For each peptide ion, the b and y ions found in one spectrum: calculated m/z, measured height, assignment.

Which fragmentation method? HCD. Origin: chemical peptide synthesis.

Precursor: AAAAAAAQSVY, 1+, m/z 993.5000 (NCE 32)
143.081, 90 b2
182.081, 40 y1
214.119, 340 b3
281.150, 30 y2
285.156, 640 b4
356.193, 960 b5
427.230, 1000 b6
496.240, 70 y4
498.267, 340 b7
567.277, 30 y5
626.326, 60 b8
713.358, 50 b9

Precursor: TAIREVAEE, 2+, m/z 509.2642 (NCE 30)
148.060, 890 y1
173.092, 360 b2
277.103, 110 y2
335.698, 100 b6(2+)
348.140, 60 y3
371.216, 70 b7(2+)
571.320, 100 b5
670.388, 480 b6
732.352, 130 y6
741.425, 1000 b7
845.436, 250 y7
870.468, 920 b8

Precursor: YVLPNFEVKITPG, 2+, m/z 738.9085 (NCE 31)
173.092, 860 y2
263.139, 1000 b2
274.140, 140 y3
376.223, 90 b3
515.319, 80 y5
551.301, 280 y10(2+)
607.843, 110 y11(2+)
614.387, 50 y6
743.430, 40 y7
890.498, 50 y8
1004.541, 40 y9
1101.594, 220 y10
1203.677, 50 b10
1214.678, 30 y11
1304.725, 90 b11

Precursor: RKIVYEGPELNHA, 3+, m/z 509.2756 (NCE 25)
227.114, 140 y2
249.182, 60 b4(2+)
330.713, 230 b5(2+)
340.672, 1000 y6(2+)
369.182, 630 y7(2+)
395.235, 490 b6(2+)
398.287, 60 b3
423.745, 370 b7(2+)
433.704, 60 y8(2+)
454.241, 250 y4
472.272, 90 b8(2+)
497.356, 200 b4
515.235, 80 y9(2+)
536.793, 150 b9(2+)
583.283, 200 y5
593.335, 90 b10(2+)
650.356, 320 b11(2+)
660.419, 200 b5
680.336, 610 y6
737.358, 810 y7
789.462, 480 b6
846.483, 380 b7
866.400, 220 y8
1029.464, 40 y9

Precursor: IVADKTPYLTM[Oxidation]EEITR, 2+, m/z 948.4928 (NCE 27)
175.119, 61 y1
213.160, 151 b2
284.197, 30 b3
399.224, 151 b4
518.293, 30 y4
527.319, 273 b5
628.366, 697 b6
634.813, 61 y10(2+)
685.337, 30 y11(2+)
749.385, 151 y12(2+)
806.898, 91 y13(2+)
842.417, 182 y14(2+)
895.419, 91 y7
1008.503, 61 y8
1171.566, 30 y9
1268.619, 1000 y10
1369.667, 303 y11
1683.826, 30 y14

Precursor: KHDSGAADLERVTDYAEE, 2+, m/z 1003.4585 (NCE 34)
148.060, 104 y1
266.161, 1000 b2
277.103, 119 y2
348.140, 60 y3
381.188, 537 b3
525.242, 75 b5
590.789, 75 b11(2+)
596.279, 164 b6
640.323, 60 b12(2+)
667.316, 149 b7
748.360, 716 b14(2+)
782.343, 269 b8
829.892, 194 b15(2+)
865.411, 373 b16(2+)
895.427, 75 b9
929.932, 313 b17(2+)
939.411, 911 y17(2+)
982.448, 313 y8
1024.469, 60 b10
1111.490, 134 y9
1224.574, 597 y10
1339.601, 224 y11
1410.638, 164 y12
1481.675, 104 y13
1538.697, 75 y14
1625.729, 104 y15

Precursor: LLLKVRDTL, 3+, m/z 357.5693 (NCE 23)
132.102, 40 y1
227.175, 130 b2
233.150, 30 y2
366.224, 270 y6(2+)
419.779, 40 b7(2+)
422.766, 930 y7(2+)
470.303, 80 b8(2+)
479.308, 1000 y8(2+)
504.278, 50 y4
603.346, 280 y5
731.441, 240 y6
844.525, 30 y7

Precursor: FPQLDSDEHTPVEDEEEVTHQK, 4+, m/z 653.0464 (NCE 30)
147.113, 149 y1
245.128, 161 b2
275.171, 195 y2
306.677, 46 y5(2+)
373.187, 115 b3
412.230, 230 y3
435.719, 46 y7(2+)
486.271, 46 b4
513.278, 575 y4
535.233, 195 b9(2+)
585.757, 310 b10(2+)
601.298, 57 b5
602.943, 126 y15(3+)
612.346, 402 y5
622.276, 57 y10(2+)
670.296, 172 y17(3+)
671.810, 46 y11(2+)
683.817, 218 b12(2+)
720.336, 1000 y12(2+)
741.389, 540 y6
746.333, 161 y19(3+)
748.339, 172 b13(2+)
770.860, 195 y13(2+)
803.357, 207 b7
805.852, 414 b14(2+)
821.370, 207 y21(3+)
821.691, 69 b21(3+)
839.389, 69 y14(2+)
932.400, 57 b8
934.895, 195 b16(2+)
999.416, 172 b17(2+)
1114.501, 57 y9
1170.506, 161 b10
1243.544, 138 y10

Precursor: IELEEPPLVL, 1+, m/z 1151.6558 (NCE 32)
231.170, 10 y2
243.134, 90 b2
356.218, 20 b3
441.307, 70 y4
485.261, 20 b4
538.360, 1000 y5
614.303, 10 b5
711.356, 10 b6
808.409, 10 b7
921.493, 20 b8
1020.561, 30 b9

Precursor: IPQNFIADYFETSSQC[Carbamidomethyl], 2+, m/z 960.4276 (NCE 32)
179.048, 1000 y1
211.144, 42 b2
307.107, 500 y2
339.203, 52 b3
394.139, 312 y3
453.246, 146 b4
481.171, 156 y4
582.219, 115 y5
600.314, 760 b5
713.398, 354 b6
784.435, 177 b7
858.330, 21 y7
899.462, 615 b8
1062.526, 562 b9
1209.594, 219 b10
1338.636, 156 b11
1439.684, 21 b12